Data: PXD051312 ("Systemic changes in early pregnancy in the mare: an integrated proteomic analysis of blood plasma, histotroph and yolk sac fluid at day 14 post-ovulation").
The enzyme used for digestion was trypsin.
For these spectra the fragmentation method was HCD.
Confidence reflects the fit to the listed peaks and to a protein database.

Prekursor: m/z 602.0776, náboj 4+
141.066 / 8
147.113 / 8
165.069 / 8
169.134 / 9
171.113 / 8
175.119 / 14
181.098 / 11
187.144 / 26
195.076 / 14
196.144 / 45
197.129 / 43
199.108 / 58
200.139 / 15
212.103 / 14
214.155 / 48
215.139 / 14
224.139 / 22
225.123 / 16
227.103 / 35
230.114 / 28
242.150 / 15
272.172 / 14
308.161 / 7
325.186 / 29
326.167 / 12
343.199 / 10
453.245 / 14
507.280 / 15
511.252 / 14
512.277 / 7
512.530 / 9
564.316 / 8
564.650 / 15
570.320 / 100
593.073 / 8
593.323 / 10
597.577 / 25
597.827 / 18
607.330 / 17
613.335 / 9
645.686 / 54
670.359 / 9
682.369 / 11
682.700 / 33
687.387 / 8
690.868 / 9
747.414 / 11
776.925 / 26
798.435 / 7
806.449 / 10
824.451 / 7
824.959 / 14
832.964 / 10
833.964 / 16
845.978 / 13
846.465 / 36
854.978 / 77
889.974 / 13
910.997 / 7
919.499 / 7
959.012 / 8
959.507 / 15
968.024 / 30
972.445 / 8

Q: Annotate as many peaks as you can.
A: y1 +R 175.119, y2 +P 272.172, y6 687.387, y9²⁺ +PTQ 507.280, y14²⁺ 806.449, y15²⁺ +P 854.978, y15³⁺ 570.320, y16²⁺ +E 919.499, y16³⁺ 613.335, y17²⁺ +P 968.024, y17³⁺ 645.686, b2 +QL 242.150, b3 +T 343.199, y6-NH3 670.359, y12-NH3²⁺ 690.868, y13-NH3²⁺ 747.414, y15-H2O²⁺ 845.978, y15-NH3²⁺ 846.465, y17-H2O²⁺ 959.012, y17-NH3²⁺ 959.507, b2-H2O 224.139, b2-NH3 225.123, b3-H2O 325.186, b4-H2O 453.245, a2 214.155, parent-H2O⁴⁺ 597.577, parent-NH3⁴⁺ 597.827, int. PT-CO 171.113, int. PT-H2O 181.098, int. LT-CO 187.144, int. LT-H2O 197.129, int. PT 199.108, int. TQ-H2O 212.103, int. LT 215.139, int. PE 227.103, int. TQ 230.114

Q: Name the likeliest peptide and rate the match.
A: QLTQPEPTLVREPTQATSRPR - confident

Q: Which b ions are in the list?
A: b2 and b3.

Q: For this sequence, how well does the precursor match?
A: We calculate m/z 602.0778, so the error is -0.4 ppm.